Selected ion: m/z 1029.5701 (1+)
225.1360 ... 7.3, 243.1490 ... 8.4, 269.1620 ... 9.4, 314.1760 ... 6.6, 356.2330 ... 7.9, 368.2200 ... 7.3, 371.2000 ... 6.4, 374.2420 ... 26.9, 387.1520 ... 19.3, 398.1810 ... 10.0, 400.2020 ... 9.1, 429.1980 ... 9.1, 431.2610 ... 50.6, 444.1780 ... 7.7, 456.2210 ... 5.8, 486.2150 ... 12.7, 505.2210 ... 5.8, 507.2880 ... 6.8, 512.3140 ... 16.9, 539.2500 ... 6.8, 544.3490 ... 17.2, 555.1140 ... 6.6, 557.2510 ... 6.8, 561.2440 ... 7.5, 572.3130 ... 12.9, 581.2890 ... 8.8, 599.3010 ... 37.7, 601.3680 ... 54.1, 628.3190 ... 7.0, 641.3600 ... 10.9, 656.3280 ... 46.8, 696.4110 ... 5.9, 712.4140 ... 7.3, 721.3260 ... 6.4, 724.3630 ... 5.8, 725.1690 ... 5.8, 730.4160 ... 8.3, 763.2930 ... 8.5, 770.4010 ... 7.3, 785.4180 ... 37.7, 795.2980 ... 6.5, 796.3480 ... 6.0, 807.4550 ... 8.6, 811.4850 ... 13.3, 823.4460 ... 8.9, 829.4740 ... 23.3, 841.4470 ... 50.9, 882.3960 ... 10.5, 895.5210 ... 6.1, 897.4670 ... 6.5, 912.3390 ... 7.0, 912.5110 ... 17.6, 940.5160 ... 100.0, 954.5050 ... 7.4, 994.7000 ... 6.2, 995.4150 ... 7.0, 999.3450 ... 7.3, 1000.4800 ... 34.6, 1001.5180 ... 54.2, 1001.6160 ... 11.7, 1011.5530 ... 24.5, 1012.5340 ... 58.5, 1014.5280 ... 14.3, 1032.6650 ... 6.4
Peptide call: AEVEGLGKGVA
Assignment confidence: 99%
Chemical formula: C44H76N12O16
Mass error: +12.2 ppm
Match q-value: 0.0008
Precursor neutral mass: 1028.563 Da
Stretches of unproven order: A1-E2, K8-G9
Identified fragments:
- internal GKG, 243.1490
- y4-H2O, 356.2330
- y4, 374.2420
- b4, 429.1980
- y5, 431.2610
- b5, 486.2150
- y6, 544.3490
- b6-H2O, 581.2890
- b6, 599.3010
- y7, 601.3680
- b7, 656.3280
- y8-H2O, 712.4140
- y8, 730.4160
- y9-H2O, 811.4850
- b9-H2O, 823.4460
- y9, 829.4740
- b9, 841.4470
- a10, 912.5110
- b10, 940.5160
- precursor-H2O, 1011.5530
- precursor-NH3, 1012.5340

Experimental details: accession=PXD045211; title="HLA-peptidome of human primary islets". The sample under study is from Homo sapiens. Islets lysed by bead beating in IGEPAL buffer; HLA-I complexes immunoprecipitated with W6/32 beads, peptides acid-eluted, 5 kDa filtered, C18 cleaned; nanoElute Aurora C18 60 min gradient on timsTOF SCP, DDA-PASEF. Experimental condition: material: pancreatic islets; clinical group: non-diabetic donor; treatment: none (untreated); extract: HLA class I-bound peptides (W6/32 immunoprecipitation). Data were acquired on peptides that had not been treated with a protease. Instrument for these spectra: timsTOF SCP.